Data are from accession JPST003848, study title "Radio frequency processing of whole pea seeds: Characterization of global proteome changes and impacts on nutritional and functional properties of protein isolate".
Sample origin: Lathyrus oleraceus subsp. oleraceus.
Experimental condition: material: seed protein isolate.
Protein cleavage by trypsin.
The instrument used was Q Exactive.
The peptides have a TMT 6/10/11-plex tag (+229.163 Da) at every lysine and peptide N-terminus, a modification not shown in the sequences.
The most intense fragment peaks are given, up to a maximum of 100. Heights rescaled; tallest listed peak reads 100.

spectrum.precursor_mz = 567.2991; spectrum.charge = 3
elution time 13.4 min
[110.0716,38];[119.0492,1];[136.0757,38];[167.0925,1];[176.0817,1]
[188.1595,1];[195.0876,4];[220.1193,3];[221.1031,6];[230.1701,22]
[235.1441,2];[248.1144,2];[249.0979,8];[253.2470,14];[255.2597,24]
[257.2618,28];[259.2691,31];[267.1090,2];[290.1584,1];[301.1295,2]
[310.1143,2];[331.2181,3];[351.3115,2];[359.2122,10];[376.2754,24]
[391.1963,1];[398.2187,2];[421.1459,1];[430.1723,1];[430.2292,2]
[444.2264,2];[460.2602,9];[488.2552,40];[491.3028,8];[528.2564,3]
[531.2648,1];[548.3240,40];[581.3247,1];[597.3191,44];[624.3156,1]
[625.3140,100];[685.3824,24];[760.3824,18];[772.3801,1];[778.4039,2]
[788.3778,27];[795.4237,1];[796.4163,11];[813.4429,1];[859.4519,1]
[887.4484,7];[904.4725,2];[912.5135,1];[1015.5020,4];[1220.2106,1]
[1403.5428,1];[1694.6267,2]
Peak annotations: 376.2754 y1 | 491.3028 y2 | 548.3240 y3 | 685.3824 y4 | 813.4429 y5 | 912.5135 y6 | 359.2122 b1 | 488.2552 b2 | 625.3140 b3 | 788.3778 b4 | 887.4484 b5 | 444.2264 b5 2+ | 1015.5020 b6 | 795.4237 y5-H2O | 796.4163 y5-NH3 | 398.2187 y5-H2O 2+ | 331.2181 a1 | 460.2602 a2 | 597.3191 a3 | 760.3824 a4 | 859.4519 a5 | 167.0925 int. HG-CO | 195.0876 int. HG | 249.0979 int. EH-H2O | 267.1090 int. EH | 301.1295 int. HY | 310.1143 int. HGD | 391.1963 int. YVQ | 430.1723 int. EHY | 528.2564 int. HYVQ | 110.0716 imm. H | 136.0757 imm. Y | 230.1701 intact tag
Best hit: EEHYVQHGDK (very high)
Mods: only the fixed ones
Error: +1.4 ppm
Bond coverage: 9 of 9
From protein: Dehydrin (KIW84_011009, A0A9D4YMF5)
Protein positions: 113-122
Organism: Pisum sativum
Measured neutral mass: 1698.875 Da